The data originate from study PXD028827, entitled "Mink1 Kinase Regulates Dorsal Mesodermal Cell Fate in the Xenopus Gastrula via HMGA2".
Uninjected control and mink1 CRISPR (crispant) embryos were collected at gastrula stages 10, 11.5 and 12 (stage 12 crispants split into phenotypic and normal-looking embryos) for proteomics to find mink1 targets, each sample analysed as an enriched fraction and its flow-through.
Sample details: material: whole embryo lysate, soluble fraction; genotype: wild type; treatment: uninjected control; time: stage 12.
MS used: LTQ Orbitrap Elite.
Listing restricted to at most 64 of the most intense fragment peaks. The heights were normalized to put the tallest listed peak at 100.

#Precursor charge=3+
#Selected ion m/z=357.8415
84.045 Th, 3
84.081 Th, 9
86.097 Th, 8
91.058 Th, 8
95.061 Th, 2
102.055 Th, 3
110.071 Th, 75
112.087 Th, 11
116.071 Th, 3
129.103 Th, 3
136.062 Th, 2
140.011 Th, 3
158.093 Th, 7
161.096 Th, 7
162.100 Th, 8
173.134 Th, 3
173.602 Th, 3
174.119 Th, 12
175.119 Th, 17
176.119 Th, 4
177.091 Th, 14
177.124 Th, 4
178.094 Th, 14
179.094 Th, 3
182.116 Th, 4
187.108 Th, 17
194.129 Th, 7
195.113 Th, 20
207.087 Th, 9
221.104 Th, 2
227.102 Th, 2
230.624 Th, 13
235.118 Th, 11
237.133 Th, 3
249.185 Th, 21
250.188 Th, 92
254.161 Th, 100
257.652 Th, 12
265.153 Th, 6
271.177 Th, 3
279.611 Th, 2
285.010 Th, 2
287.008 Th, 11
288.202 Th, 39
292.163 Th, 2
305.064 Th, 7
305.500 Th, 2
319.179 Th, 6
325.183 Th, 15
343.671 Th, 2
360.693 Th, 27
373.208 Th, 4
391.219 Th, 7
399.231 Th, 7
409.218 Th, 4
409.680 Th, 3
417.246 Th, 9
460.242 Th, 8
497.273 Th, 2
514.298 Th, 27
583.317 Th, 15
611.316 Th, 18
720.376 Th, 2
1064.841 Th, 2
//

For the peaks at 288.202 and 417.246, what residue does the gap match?
Measured gap 129.044 versus residue mass 129.043: a match to glutamate (E).

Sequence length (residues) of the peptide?
8 residues long.

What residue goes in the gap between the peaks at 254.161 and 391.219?
Between the peaks lies a gap of 137.058, matching histidine (H), for which the residue mass is 137.059.

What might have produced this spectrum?
RPHS[Phospho]PEIR [high]

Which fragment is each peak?
84.05 immonium E-H2O
86.10 immonium L/I
102.06 immonium E
110.07 immonium H
112.09 immonium R-NH3
158.09 y1-NH3
175.12 y1
176.12 y1 isotope
187.11 b3-H2O^2
227.10 internal PE
230.62 b4-H3PO4^2
235.12 internal PH
237.13 b2-NH3
254.16 b2
257.65 y4^2
271.18 y2-NH3
279.61 b4^2
288.20 y2
292.16 y5-H3PO4^2
305.06 internal HS[Phospho]
325.18 prec-H3PO4^3
343.67 b6-H3PO4^2
360.69 y6-H3PO4^2
373.21 b3-H2O
391.22 b3
399.23 y3-H2O
409.22 y7-H3PO4^2
409.68 y6^2
417.25 y3
460.24 b4-H3PO4
497.27 y4-NH3
514.30 y4
583.32 y5-H3PO4
720.38 y6-H3PO4

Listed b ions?
b2, b3 and b4.

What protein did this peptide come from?
Nuclear cap-binding protein subunit 3 (ncbp3, Q6DFQ2), residues 485 to 492.